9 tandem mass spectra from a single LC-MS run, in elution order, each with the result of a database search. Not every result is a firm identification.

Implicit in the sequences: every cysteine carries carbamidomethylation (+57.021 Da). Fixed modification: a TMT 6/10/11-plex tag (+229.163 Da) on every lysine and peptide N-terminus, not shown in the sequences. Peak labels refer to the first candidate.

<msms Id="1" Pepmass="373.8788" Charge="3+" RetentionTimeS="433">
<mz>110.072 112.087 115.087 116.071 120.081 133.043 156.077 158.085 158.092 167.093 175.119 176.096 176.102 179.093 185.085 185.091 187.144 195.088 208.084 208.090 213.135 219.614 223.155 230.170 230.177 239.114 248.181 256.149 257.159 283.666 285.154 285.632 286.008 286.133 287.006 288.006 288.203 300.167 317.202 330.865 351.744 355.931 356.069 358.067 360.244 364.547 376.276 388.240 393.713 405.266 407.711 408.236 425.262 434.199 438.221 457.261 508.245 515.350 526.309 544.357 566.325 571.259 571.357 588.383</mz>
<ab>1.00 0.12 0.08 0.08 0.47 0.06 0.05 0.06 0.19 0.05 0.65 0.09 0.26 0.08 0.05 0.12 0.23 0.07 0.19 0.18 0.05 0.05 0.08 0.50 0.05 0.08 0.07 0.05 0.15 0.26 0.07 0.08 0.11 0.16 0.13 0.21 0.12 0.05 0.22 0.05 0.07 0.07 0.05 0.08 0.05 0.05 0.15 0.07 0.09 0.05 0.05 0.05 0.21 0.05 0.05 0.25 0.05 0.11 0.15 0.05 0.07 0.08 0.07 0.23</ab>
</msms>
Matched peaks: imm(H) (110.072); imm(R-NH3) (112.087); y1-NH3 (158.092); y1 (175.119); y3²⁺ (213.135); cleaved tag (230.170); y2 (288.203); b1 (317.202); a2 (360.244); b2 (388.240); b6-H2O²⁺ (407.711); y3-NH3 (408.236); y3 (425.262); b3 (457.261); y4 (526.309)
Peptide call: SAS[-18.0106]HTHIR, probability 90%
Share of listed intensity explained: 42%; Backbone bonds with an ion: 7 of 7; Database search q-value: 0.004; Precursor neutral mass: 1118.615 Da

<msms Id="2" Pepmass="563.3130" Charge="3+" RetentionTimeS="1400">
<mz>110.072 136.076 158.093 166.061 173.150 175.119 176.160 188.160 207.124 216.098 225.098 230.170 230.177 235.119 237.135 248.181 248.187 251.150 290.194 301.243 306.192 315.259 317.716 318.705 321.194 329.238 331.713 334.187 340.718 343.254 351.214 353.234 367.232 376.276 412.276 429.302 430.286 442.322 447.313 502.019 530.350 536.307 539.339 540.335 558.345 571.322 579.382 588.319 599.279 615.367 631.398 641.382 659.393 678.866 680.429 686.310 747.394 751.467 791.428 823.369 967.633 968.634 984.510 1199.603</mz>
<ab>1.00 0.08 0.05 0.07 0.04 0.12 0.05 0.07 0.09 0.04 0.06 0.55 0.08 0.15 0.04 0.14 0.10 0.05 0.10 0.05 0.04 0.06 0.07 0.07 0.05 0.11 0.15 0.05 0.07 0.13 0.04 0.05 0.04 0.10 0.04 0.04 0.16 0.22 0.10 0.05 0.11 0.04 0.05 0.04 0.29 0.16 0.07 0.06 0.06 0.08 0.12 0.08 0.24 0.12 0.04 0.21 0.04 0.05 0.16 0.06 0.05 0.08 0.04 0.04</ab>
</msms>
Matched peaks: imm(H) (110.072); imm(Y) (136.076); y1-NH3 (158.093); y1 (175.119); cleaved tag (230.170); b3²⁺ (290.194); a1 (301.243); b1 (329.238); b4-H2O²⁺ (331.713); b4²⁺ (340.718); b5-H2O²⁺ (367.232); b2 (442.322); b3 (579.382); y5 (599.279); b4 (680.429); y6 (686.310); b5 (751.467); y7 (823.369)
Peptide call: VLHTALHSSSSYR at M+1, probability 99%
Share of listed intensity explained: 44%; Backbone bonds with an ion: 9 of 12; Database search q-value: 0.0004; Precursor neutral mass: 1686.917 Da (M+1 peak)

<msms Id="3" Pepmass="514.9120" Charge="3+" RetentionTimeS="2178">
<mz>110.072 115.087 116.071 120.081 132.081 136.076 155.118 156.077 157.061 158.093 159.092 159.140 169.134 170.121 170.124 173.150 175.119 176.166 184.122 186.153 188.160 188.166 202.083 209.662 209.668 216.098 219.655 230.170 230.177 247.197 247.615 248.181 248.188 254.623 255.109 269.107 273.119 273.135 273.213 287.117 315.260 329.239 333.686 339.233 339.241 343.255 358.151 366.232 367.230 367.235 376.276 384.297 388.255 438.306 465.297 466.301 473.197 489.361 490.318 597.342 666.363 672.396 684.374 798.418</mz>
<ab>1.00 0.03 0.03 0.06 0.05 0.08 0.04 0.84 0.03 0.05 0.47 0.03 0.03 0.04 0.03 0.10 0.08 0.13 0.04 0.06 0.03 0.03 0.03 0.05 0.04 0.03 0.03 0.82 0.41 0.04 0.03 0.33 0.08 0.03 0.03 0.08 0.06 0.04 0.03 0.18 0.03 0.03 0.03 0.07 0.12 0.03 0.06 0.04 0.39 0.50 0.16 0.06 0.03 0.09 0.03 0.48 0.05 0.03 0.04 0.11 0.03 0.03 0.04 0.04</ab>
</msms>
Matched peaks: imm(H) (110.072); y1 (156.077); imm(W) (159.092); b1²⁺ (184.122); internal SN (202.083); internal NT (216.098); cleaved tag (230.170); internal NTG-H2O (255.109); y2-H2O (269.107); internal NTG (273.119); y2 (287.117); b4-H2O²⁺ (333.686); a1 (339.233); internal GNW (358.151); b1 (367.230); a2 (438.306); b2 (466.301); y3 (473.197); b3 (597.342); b4-H2O (666.363); b4 (684.374); b5 (798.418)
Peptide call: HVMSNTGNWMH, probability 99%
Share of listed intensity explained: 61%; Backbone bonds with an ion: 8 of 10; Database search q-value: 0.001; Precursor neutral mass: 1541.714 Da

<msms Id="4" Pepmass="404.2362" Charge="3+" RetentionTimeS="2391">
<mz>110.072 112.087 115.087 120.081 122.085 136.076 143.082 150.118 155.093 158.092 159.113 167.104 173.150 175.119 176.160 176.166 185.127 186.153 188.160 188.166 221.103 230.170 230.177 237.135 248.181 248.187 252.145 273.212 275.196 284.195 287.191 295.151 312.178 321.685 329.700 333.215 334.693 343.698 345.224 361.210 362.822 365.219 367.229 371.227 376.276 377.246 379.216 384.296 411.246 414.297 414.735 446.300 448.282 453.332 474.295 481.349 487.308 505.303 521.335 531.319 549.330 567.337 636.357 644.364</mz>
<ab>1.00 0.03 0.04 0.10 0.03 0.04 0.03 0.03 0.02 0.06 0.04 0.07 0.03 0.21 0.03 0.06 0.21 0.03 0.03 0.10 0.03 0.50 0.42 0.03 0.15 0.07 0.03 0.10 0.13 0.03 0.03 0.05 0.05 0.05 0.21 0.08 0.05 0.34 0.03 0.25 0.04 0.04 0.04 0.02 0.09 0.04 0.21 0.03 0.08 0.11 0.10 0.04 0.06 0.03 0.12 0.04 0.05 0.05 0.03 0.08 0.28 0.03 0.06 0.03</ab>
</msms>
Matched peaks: imm(H) (110.072); imm(R-NH3) (112.087); y1-NH3 (158.092); y1 (175.119); cleaved tag (230.170); y2-NH3 (295.151); y2 (312.178); a1 (333.215); b1 (361.210); y3 (411.246); a2 (446.300); b2 (474.295); y5 (567.337); y6 (636.357); b4 (644.364)
Peptide call: MLTS[-18.0106]GVVHR, probability 75%
Precursor neutral mass: 1209.687 Da

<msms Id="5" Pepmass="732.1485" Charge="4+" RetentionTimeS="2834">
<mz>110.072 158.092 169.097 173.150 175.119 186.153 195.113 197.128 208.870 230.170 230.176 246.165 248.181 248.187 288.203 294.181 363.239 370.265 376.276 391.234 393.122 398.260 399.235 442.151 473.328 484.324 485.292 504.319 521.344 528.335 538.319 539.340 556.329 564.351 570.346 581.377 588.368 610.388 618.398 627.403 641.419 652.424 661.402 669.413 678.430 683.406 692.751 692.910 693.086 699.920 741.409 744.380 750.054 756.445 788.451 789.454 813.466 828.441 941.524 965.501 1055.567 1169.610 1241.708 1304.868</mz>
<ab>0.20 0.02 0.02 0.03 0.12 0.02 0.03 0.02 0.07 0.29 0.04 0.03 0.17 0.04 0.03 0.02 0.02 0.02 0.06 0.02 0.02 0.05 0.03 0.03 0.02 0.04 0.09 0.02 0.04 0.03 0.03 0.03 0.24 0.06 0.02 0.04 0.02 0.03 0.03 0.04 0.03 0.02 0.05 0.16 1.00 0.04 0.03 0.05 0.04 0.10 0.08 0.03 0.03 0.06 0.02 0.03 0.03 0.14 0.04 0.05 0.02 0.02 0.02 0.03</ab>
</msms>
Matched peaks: imm(H) (110.072); y1-NH3 (158.092); y1 (175.119); internal PP (195.113); internal PV (197.128); cleaved tag (230.170); y2 (288.203); internal PPV (294.181); a2 (370.265); internal PPPV (391.234); b2 (398.260); y4 (484.324); b3 (485.292); internal PPPVL (504.319); a4 (528.335); b4-H2O (538.319); b4 (556.329); y5-NH3 (564.351); internal KPD (570.346); y5 (581.377); a5 (641.419); y6-NH3 (661.402); b5 (669.413); y6 (678.430); b18³⁺ (750.054); b6 (756.445); b7 (813.466); b8 (941.524); b9 (1055.567); b10 (1169.610)
Peptide call: PASAISGQNNNHSGNKPDPPPVLR, probability 99%
Share of listed intensity explained: 66%; Backbone bonds with an ion: 14 of 23; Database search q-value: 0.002; Precursor neutral mass: 2924.565 Da

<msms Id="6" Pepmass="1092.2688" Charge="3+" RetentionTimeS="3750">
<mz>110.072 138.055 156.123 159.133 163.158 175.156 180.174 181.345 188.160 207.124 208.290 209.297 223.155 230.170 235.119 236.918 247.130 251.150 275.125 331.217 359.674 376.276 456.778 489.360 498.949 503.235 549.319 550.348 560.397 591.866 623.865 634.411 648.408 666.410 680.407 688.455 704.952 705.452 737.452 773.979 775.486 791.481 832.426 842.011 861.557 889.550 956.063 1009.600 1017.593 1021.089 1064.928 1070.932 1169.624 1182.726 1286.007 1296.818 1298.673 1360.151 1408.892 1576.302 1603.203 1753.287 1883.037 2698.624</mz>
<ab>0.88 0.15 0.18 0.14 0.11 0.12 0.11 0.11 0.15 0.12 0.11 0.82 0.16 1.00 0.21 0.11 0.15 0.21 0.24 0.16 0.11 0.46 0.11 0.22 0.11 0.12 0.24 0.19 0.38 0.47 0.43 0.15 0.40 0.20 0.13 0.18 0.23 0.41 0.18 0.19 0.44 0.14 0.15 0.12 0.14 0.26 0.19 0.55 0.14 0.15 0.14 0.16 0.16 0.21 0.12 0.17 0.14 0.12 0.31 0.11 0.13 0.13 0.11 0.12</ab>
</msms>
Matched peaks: imm(H) (110.072); cleaved tag (230.170); b1 (331.217); y1 (376.276); y6²⁺ (456.778); y2 (489.360); internal HHLD (503.235); b6²⁺ (550.348); y3 (560.397); b7²⁺ (623.865); b8²⁺ (680.407); y4 (688.455); y5 (775.486); y12²⁺ (832.426); a4 (861.557); b4 (889.550); y7 (1009.600); y8 (1169.624); b7-CH4SO (1182.726); y9 (1298.673); b9-CH4SO (1408.892)
Peptide call: TSNKPLM[+15.9949]IIHHLDECPHSQALK at M+2, probability 99%
Share of listed intensity explained: 46%; Backbone bonds with an ion: 15 of 21; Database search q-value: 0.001; Precursor neutral mass: 3273.785 Da (M+2 peak)

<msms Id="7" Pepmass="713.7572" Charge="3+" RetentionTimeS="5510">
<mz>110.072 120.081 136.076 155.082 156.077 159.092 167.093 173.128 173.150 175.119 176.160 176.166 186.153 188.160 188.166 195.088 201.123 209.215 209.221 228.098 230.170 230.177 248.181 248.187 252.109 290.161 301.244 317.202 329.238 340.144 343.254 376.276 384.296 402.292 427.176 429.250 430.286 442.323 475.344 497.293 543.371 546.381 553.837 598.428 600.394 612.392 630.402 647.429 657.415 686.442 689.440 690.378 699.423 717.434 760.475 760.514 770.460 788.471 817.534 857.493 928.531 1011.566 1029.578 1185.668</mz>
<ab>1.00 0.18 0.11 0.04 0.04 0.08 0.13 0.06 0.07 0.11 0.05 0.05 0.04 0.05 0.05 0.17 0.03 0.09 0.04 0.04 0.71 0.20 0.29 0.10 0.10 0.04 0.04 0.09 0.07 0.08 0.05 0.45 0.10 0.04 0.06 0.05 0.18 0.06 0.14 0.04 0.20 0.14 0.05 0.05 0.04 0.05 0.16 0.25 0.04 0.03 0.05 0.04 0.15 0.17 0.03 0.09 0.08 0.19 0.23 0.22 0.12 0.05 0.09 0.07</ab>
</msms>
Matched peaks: imm(H) (110.072); internal GH-CO (167.093); internal LS-CO (173.128); internal GH (195.088); internal LS (201.123); internal SAS[-18.0106] (228.098); cleaved tag (230.170); internal GHG (252.109); b1 (317.202); y1 (376.276); a2 (402.292); b2 (430.286); y2 (475.344); b3 (543.371); y3 (546.381); b4-H2O (612.392); b4 (630.402); y4 (647.429); a5 (689.440); b13²⁺ (690.378); b5-H2O (699.423); b5 (717.434); a6 (760.475); y5 (760.514); b6-H2O (770.460); b6 (788.471); y6 (817.534); b7 (857.493); b8 (928.531); b9-H2O (1011.566); b9 (1029.578); b11 (1185.668)
Peptide call: SLLSSAS[-18.0106]ATVGHGLTAVK, probability 90%
Share of listed intensity explained: 70%; Backbone bonds with an ion: 16 of 17; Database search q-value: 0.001; Precursor neutral mass: 2138.250 Da

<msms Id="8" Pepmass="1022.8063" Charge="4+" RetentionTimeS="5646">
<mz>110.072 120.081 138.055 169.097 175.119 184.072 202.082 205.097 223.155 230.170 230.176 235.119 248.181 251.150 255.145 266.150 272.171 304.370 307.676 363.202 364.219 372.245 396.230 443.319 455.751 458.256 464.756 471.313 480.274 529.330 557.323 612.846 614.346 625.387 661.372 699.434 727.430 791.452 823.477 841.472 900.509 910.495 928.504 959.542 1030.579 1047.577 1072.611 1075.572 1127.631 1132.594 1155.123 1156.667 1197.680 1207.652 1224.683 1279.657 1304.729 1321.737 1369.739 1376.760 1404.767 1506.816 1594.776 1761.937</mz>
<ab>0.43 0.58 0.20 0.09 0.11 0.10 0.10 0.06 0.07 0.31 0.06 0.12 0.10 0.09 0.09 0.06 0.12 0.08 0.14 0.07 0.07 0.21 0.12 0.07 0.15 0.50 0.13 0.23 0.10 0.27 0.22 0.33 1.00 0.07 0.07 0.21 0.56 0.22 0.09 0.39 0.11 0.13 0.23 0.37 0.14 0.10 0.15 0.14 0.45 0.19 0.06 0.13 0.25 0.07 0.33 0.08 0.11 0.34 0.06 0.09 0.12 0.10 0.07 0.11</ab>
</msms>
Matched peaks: imm(H) (110.072); imm(F) (120.081); internal PA (169.097); y1 (175.119); internal NS-H2O (184.072); internal NS (202.082); internal FG (205.097); internal HI-CO (223.155); cleaved tag (230.170); internal PH (235.119); internal HI (251.150); y2-NH3 (255.145); internal PPA (266.150); y2 (272.171); internal PPPA (363.202); y7²⁺ (396.230); b3 (458.256); y9²⁺ (480.274); a4 (529.330); b4 (557.323); y12²⁺ (612.846); b5 (614.346); y13²⁺ (661.372); a6 (699.434); b6 (727.430); y7 (791.452); b7 (841.472); a8 (900.509); b8-H2O (910.495); b8 (928.504); y9 (959.542); y10 (1030.579); a9 (1047.577); y20²⁺ (1072.611); b9 (1075.572); y11 (1127.631); b10 (1132.594); b21-NH3²⁺ (1155.123); y22²⁺ (1197.680); y12-NH3 (1207.652); y12 (1224.683); b11 (1279.657); y13 (1321.737); y27²⁺ (1404.767); y29²⁺ (1506.816); b15 (1594.776); y17 (1761.937)
Peptide call: GGNVGINSFGFGGSNVHIILRPNTQPPPAPAPHATLPR at M+1, probability 99%
Share of listed intensity explained: 83%; Backbone bonds with an ion: 21 of 37; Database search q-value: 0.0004; Precursor neutral mass: 4087.196 Da (M+1 peak)

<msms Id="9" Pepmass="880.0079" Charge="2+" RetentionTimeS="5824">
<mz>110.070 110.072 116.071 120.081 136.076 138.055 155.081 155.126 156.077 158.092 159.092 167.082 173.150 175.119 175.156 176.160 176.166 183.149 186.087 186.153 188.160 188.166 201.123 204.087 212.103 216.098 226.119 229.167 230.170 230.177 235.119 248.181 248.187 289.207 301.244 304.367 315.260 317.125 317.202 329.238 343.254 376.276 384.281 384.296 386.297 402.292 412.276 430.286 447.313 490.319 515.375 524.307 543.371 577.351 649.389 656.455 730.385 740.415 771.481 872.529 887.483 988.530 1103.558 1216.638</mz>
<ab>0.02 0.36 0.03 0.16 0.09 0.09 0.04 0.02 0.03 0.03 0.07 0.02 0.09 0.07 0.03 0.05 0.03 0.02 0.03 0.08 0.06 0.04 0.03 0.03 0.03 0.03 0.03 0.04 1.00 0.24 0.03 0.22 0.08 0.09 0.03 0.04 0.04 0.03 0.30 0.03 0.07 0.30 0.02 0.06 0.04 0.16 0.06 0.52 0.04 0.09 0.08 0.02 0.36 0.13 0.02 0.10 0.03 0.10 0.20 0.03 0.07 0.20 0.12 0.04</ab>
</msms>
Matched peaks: imm(F) (120.081); imm(Y) (136.076); cleaved tag (230.170); a1 (289.207); b1 (317.202); y1 (376.276); a2 (402.292); b2-H2O (412.276); b2 (430.286); y2 (490.319); a3 (515.375); b3 (543.371); y3 (577.351); b4 (656.455); y4 (740.415); b5 (771.481); b6 (872.529); y5 (887.483); y6 (988.530); y7 (1103.558); y8 (1216.638)
Peptide call: SLIIN[+0.9840]TFYSNK, probability 99%
Share of listed intensity explained: 63%; Backbone bonds with an ion: 10 of 10; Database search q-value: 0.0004; Precursor neutral mass: 1758.001 Da

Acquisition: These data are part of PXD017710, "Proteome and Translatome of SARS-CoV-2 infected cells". Species: Homo sapiens. Experimental condition: run type: fraction series; material: cells; fraction: 8. Proteins were subjected to digestion with trypsin. Run on Q Exactive HF, fragmented with HCD.